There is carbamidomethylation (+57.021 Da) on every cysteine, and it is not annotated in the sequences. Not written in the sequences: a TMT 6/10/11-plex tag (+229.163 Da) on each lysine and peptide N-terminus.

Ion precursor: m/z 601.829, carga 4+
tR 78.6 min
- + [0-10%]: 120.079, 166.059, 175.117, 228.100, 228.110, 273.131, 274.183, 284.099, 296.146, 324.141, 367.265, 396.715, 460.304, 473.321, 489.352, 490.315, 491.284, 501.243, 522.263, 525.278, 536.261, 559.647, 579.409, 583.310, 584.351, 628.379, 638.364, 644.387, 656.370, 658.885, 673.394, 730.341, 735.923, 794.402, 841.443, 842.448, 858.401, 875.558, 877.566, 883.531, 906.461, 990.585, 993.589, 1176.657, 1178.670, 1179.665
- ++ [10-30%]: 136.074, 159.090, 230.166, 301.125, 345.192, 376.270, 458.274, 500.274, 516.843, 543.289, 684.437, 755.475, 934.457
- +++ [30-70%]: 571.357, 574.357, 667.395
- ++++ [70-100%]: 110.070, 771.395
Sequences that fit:
- DPTLDYHWDLWKK - confident, 99%
Calculated mass: 2403.3196 Da; Explained intensity: 66%; Cleavages seen: 11 of 12; From protein: Cathepsin S (Ctss, O70370); Precursor neutral mass: 2403.287 Da; Order not fixed by the main ion series: P2-T3
Peak labels: 376.270 (y1 +K); 367.265 (y2(2+) +K); 460.304 (y3(2+) +W); 516.843 (y4(2+) +L); 574.357 (y5(2+) +D); 667.395 (y6(2+) +W); 735.923 (y7(2+) +H); 345.192 (b1 +D); 543.289 (b3 +PT); 656.370 (b4 +L); 771.395 (b5 +D); 934.457 (b6 +Y); 536.261 (b7(2+) +H); 658.885 (y6-17(2+)); 525.278 (b3-18); 638.364 (b4-18); 628.379 (a4); 906.461 (a6); 273.131 (YH-28 internal); 296.146 (HW-28 internal); 301.125 (YH internal); 324.141 (HW internal); 110.070 (immonium H); 136.074 (immonium Y); 159.090 (immonium W); 230.166 (intact tag)

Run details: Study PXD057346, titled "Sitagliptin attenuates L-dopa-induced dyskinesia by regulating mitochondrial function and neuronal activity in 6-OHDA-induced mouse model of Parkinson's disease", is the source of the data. The sample material stems from Mus musculus. Conditions of this sample: run type: fraction series; material: striatum; mixed conditions: vehicle + L-dopa and sitagliptin + L-dopa; fraction: fraction 11. Proteins were digested with trypsin. Which instrument and fragmentation? Orbitrap Exploris 240 and HCD.